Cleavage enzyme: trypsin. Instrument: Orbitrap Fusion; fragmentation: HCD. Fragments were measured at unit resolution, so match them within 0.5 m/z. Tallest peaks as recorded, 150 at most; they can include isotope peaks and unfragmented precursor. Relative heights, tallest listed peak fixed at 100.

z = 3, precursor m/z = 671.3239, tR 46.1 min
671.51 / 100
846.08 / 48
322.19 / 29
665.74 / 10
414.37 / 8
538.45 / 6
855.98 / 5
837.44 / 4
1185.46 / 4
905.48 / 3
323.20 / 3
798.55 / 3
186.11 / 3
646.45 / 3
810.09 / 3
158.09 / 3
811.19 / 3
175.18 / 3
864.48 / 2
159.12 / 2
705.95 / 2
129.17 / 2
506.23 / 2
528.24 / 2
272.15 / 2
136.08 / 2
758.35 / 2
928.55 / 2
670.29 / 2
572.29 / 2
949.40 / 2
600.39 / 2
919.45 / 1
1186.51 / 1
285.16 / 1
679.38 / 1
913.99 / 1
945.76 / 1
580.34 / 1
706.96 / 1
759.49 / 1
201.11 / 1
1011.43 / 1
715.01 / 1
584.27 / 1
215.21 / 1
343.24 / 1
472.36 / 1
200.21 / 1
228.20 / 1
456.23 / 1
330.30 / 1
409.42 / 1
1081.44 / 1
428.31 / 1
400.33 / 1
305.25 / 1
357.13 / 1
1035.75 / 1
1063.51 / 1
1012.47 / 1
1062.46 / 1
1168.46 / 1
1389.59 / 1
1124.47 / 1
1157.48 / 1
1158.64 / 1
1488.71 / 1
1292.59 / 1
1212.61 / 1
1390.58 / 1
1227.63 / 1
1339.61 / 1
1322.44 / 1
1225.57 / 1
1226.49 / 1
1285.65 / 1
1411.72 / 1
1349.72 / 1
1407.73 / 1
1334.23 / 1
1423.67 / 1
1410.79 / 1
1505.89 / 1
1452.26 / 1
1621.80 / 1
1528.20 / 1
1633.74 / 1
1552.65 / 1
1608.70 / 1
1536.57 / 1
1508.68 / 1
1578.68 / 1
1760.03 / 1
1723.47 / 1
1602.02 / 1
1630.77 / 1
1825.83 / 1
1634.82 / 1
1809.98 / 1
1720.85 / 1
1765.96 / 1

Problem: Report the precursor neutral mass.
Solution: 2010.950 Da, calculated as (m/z − 1.00728) × 3.

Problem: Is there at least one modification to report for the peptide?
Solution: The answer is no.

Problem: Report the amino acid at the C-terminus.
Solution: Arginine, written R.

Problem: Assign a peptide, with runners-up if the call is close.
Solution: NAVDNASREVESRFDFR [0.99]

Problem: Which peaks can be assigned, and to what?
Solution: b15²⁺ 846.08, y2 322.19, prec-H2O³⁺ 665.74, y6²⁺ 414.37, y13³⁺ 538.45, b11 1185.46, b2 186.11, y1 175.18, y14²⁺ 864.48, y8²⁺ 528.24, y16²⁺ 949.40, b16²⁺ 919.45, b11 iso1 1186.51, b3 285.16, y15²⁺ 913.99

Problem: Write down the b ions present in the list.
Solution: b2, b3, b11, b15 and b16.

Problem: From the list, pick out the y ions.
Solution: y1, y2, y6, y8, y13, y14, y15 and y16.

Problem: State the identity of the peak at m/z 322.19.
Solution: Peak at m/z 322.19, assigned y2: the last 2 residues (FR), charge 1+.